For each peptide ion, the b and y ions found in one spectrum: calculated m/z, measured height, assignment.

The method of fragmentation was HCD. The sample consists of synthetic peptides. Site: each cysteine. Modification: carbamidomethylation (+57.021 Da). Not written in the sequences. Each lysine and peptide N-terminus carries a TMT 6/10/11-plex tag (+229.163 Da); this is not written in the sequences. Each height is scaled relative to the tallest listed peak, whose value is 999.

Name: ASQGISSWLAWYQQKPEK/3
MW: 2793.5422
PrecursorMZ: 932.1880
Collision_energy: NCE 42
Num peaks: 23
301.207 310 b1
376.276 519 y1
388.239 220 b2
480.318 60 y4²⁺
505.318 90 y2
516.298 250 b3
544.347 50 y5²⁺
573.319 559 b4
602.371 999 y3
608.377 50 y6²⁺
686.403 340 b5
689.908 70 y7²⁺
773.435 260 b6
782.948 30 y8²⁺
860.468 430 b7
959.629 120 y4
1046.547 210 b8
1087.688 50 y5
1159.631 140 b9
1215.746 30 y6
1230.668 160 b10
1378.809 20 y7
1416.747 20 b11

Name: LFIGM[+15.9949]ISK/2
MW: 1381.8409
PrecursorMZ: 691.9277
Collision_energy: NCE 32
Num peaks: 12
343.254 150 b1
376.276 40 y1
463.308 70 y2
490.323 150 b2
576.392 40 y3
603.407 110 b3
660.428 999 b4
780.449 60 y5
807.464 20 b5
893.533 30 y6
920.548 20 b6
1040.601 50 y7

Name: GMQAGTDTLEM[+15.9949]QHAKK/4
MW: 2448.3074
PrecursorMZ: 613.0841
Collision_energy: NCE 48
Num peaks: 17
287.192 240 b1
314.548 40 y4³⁺
367.270 150 y2²⁺
376.276 350 y1
402.789 380 y3²⁺
418.232 709 b2
471.318 420 y4²⁺
535.348 80 y5²⁺
546.291 999 b3
617.328 380 b4
674.349 330 b5
733.534 70 y2
775.397 80 b6
804.571 120 y3
890.424 280 b7
941.630 40 y4
991.472 60 b8

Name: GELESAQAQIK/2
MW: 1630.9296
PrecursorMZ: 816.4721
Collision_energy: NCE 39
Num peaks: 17
287.192 270 b1
376.276 999 y1
416.234 949 b2
489.360 460 y2
529.318 420 b3
617.418 260 y3
658.361 679 b4
688.456 340 y4
745.393 519 b5
887.551 100 y6
944.489 410 b7
974.583 160 y7
1015.526 240 b8
1103.626 60 y8
1143.584 180 b9
1216.710 30 y9
1256.668 50 b10

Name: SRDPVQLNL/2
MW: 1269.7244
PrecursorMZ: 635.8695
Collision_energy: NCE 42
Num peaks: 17
132.102 30 y1
246.145 110 y2
317.202 30 b1
343.195 80 b4²⁺
359.229 20 y3
392.729 200 b5²⁺
456.759 999 b6²⁺
473.303 90 b2
513.301 160 b7²⁺
570.322 200 b8²⁺
588.330 280 b3
683.409 10 y6
685.383 20 b4
784.451 140 b5
912.510 170 b6
1025.594 20 b7
1139.637 10 b8

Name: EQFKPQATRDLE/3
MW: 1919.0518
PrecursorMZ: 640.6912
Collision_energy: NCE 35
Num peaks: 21
148.060 100 y1
261.145 50 y2
359.213 250 b1
465.238 20 y8²⁺
487.271 180 b2
496.302 999 b4²⁺
532.273 40 y4
544.829 20 b5²⁺
608.858 300 b6²⁺
633.320 30 y5
634.340 140 b3
643.867 110 y9²⁺
644.377 270 b7²⁺
694.901 130 b8²⁺
704.357 90 y6
717.401 160 y10²⁺
781.430 230 y11²⁺
832.416 50 y7
929.469 679 y8
991.598 30 b4
1433.795 20 y10

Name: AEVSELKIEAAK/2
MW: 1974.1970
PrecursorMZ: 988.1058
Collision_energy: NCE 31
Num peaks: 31
301.207 390 b1
376.276 999 y1
430.250 809 b2
447.313 500 y2
518.350 999 y3
529.318 639 b3
559.371 200 y6²⁺
615.913 400 y7²⁺
616.350 190 b4
647.393 779 y4
664.913 140 b8²⁺
680.434 90 y8²⁺
723.950 320 y9²⁺
729.434 569 b9²⁺
745.393 509 b5
760.477 639 y5
764.953 390 b10²⁺
773.484 629 y10²⁺
800.472 549 b11²⁺
838.006 340 y11²⁺
858.477 519 b6
1117.734 410 y6
1215.735 689 b7
1230.819 500 y7
1328.819 679 b8
1446.893 719 y9
1457.862 879 b9
1528.899 410 b10
1545.962 310 y10
1599.936 390 b11
1675.004 190 y11

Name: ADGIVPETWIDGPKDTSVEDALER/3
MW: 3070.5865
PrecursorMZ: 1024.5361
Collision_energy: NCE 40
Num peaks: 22
175.119 450 y1
301.207 230 b1
416.234 539 b2
417.246 90 y3
473.256 639 b3
488.283 719 y4
586.340 999 b4
603.310 140 y5
685.408 819 b5
732.352 60 y6
823.433 480 y13²⁺
831.421 50 y7
880.947 50 y14²⁺
911.504 170 b7
1012.551 120 b8
1019.500 440 y9
1134.527 110 y10
1198.631 60 b9
1426.742 80 b11
1491.785 90 y11
1645.859 130 y13
1760.886 60 y14

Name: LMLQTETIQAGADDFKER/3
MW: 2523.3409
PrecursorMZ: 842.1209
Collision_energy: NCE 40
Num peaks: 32
175.119 490 y1
304.162 60 y2
331.213 40 y3²⁺
343.254 829 b1
404.748 380 y4²⁺
462.261 250 y5²⁺
474.295 999 b2
519.775 20 y6²⁺
583.804 40 y8²⁺
587.379 789 b3
619.322 70 y9²⁺
661.419 50 y3
683.352 60 y10²⁺
715.437 789 b4
739.894 30 y11²⁺
808.488 430 y4
816.485 290 b5
905.463 40 y14²⁺
923.515 290 y5
945.528 350 b6
1038.542 80 y6
1046.575 280 b7
1109.579 60 y7
1159.659 40 b8
1166.600 270 y8
1175.622 30 b17²⁺
1237.637 250 y9
1365.696 110 y10
1478.780 50 y11
1579.828 30 y12
1708.870 20 y13
1809.918 20 y14